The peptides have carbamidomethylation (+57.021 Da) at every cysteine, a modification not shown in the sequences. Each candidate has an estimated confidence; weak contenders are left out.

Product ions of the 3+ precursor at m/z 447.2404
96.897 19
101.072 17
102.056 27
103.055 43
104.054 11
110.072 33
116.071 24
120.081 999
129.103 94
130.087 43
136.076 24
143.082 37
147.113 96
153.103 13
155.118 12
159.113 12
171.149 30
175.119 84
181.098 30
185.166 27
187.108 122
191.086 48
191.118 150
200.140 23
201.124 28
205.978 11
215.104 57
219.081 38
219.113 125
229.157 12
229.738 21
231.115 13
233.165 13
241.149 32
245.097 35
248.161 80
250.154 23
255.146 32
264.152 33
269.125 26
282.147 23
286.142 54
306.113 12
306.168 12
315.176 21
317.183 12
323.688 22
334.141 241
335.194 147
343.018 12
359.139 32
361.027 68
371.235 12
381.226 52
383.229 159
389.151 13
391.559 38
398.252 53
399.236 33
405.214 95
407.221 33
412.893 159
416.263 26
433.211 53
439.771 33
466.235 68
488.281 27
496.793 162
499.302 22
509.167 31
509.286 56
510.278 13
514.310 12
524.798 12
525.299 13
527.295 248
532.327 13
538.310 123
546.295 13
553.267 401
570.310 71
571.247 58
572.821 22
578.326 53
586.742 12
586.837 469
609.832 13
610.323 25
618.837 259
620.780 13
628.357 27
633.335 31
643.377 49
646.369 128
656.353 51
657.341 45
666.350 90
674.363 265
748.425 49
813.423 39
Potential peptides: {"ERIQFLSMSTK": 0.99}
Mods: none | Calculated mass: 1338.6966 Da | Share of listed intensity explained: 50% | Measured neutral mass: 1338.699 Da
Peaks accounted for: 147.113 is y1, 248.161 is y2, 335.194 is y3, 466.235 is y4, 553.267 is y5, 666.350 is y6, 813.423 is y7, 399.236 is b3, 527.295 is b4, 264.152 is b4^2, 674.363 is b5, 129.103 is y1-18, 130.087 is y1-17, 116.071 is y2-17^2, 317.183 is y3-18, 269.125 is b2-17, 381.226 is b3-18, 191.118 is b3-18^2, 509.286 is b4-18, 255.146 is b4-18^2, 656.353 is b5-18, 657.341 is b5-17, 102.056 is a1, 499.302 is a4, 646.369 is a5, 191.086 is internal SM-28, 201.124 is internal LS, 219.081 is internal SM, 306.113 is internal SMS, 398.252 is internal RIQ, 101.072 is imm. Q, 104.054 is imm. M, 120.081 is imm. F

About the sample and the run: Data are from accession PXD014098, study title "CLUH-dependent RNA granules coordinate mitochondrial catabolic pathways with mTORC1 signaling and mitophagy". The sample material stems from Mus musculus. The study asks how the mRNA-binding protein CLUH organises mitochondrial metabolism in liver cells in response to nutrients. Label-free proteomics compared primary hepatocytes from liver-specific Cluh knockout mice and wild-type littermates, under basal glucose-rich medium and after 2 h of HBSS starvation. Conditions of this sample: material: primary hepatocytes; genotype: liver-specific Cluh knockout. Enzymatic digestion was performed using trypsin. Spectra from Q Exactive, fragmentation method HCD.